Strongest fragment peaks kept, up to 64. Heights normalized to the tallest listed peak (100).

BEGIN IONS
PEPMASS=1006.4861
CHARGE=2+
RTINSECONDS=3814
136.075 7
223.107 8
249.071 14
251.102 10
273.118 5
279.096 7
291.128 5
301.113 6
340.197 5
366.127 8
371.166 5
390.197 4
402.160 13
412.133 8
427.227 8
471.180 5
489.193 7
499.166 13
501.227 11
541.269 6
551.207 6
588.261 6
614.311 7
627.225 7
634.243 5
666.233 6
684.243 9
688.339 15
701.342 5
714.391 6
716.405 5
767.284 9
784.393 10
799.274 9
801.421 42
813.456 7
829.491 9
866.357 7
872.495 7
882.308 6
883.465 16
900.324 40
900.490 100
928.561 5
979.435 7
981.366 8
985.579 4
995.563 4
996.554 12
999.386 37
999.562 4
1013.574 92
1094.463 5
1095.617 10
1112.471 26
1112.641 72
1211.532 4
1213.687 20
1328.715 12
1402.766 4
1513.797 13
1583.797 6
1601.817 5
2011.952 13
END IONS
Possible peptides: {"SPNKNFLVIVTDGQSYDD": 0.99}
Chemical formula: C88H134N22O32
Explained intensity: 85%
Bonds covered: 13 of 17
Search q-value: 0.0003
Source protein: Cochlin (COCH, Q5EA64)
Location: 464-481
Protein's organism: Bos taurus
Residues the ladder does not order: S1-K4
Assigned peaks: 900.490 = b8, 1013.574 = b9, 1112.641 = b10, 801.421 = b7, 900.324 = y8, 999.386 = y9, 1112.471 = y10, 1213.687 = b11, 883.465 = b8-17, 688.339 = b6, 249.071 = y2, 1513.797 = b14, 2011.952 = precursor, 402.160 = int TDGQ, 499.166 = y4, 1328.715 = b12, 996.554 = b9-17, 784.393 = b7-17, 251.102 = int SY, 1095.617 = b10-17, 799.274 = y7, 684.243 = y6, 223.107 = int SY-28, 427.227 = b4, 412.133 = y3, 981.366 = y9-18, 366.127 = int SYD, 136.075 = imm Y, 872.495 = a8, 279.096 = int YD, 627.225 = y5, 541.269 = b5, 882.308 = y8-18, 714.391 = int PNKNFL, 301.113 = int DGQ, 666.233 = y6-18, 1583.797 = b15-17, 340.197 = int PNK, 273.118 = int GQS, 1094.463 = y10-18, 1211.532 = y11, 985.579 = a9, 995.563 = b9-18

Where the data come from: Sampled organism(s): Bos taurus. Was there a digestion step? No, the peptides were measured without protease treatment.